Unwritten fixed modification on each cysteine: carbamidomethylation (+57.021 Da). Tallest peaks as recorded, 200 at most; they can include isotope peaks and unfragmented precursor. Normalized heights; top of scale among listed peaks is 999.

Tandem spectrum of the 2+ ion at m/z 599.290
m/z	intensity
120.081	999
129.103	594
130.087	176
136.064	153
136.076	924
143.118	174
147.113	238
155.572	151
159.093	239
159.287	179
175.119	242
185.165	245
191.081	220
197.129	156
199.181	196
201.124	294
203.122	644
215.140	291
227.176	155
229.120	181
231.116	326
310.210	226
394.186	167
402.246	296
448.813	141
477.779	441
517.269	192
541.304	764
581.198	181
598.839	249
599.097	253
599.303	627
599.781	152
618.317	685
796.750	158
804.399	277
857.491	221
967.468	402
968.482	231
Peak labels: y1 (175.119) | y4 (402.246) | y5 (517.269) | y6 (618.317) | y7 (804.399) | y8 (967.468) | b2 (231.116) | b3 (394.186) | a2 (203.122) | Imm-Y (136.076) | Imm-W (159.093)
Likeliest peptide: MVYWTDVAGR 99%
Modified residues: none | Measured neutral mass: 1196.565 Da | Order not shown by the fragments: M1-V2, V7-G9

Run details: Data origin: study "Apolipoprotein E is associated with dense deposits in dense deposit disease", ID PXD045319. The sample was taken from Homo sapiens. Sample details: material: laser-microdissected glomeruli (FFPE kidney biopsy). The peptides come from proteins digested with trypsin.